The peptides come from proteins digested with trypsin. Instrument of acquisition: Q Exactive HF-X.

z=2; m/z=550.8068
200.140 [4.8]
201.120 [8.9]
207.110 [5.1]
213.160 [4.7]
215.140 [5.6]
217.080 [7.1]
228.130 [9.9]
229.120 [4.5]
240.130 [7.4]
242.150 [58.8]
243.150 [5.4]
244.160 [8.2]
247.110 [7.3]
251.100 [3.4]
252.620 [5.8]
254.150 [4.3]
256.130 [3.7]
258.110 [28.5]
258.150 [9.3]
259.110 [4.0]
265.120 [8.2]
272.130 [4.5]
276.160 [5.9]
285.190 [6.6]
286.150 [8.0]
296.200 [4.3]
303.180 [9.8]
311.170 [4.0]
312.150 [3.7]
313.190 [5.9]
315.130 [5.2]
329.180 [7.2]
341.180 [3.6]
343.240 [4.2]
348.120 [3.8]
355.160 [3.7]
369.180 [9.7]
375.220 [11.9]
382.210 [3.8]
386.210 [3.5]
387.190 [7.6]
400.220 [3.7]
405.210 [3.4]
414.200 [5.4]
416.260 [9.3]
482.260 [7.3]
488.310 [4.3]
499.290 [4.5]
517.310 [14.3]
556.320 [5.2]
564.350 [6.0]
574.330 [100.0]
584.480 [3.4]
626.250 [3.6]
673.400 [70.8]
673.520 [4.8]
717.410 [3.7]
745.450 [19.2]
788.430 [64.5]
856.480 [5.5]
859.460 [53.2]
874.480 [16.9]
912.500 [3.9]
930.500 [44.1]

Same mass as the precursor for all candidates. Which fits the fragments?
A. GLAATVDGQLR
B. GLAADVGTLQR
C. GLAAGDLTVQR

Option B: GLAADVGTLQR. b and y ions matched in the spectrum: 6 for A, 10 for B and 6 for C.

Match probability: 0.99
Ion assignments: internal-TL = 215.14, b3 = 242.15, internal-AAD = 258.11, a4 = 285.19, y2-NH3 = 286.15, y2 = 303.18, b4 = 313.19, y7-NH3 2+ = 386.21, internal-GTLQ = 400.22, y3 = 416.26, y4-H2O = 499.29, y4 = 517.31, y5-H2O = 556.32, y5 = 574.33, y6 = 673.40, y7 = 788.43, y8 = 859.46, y9-H2O = 912.50, y9 = 930.50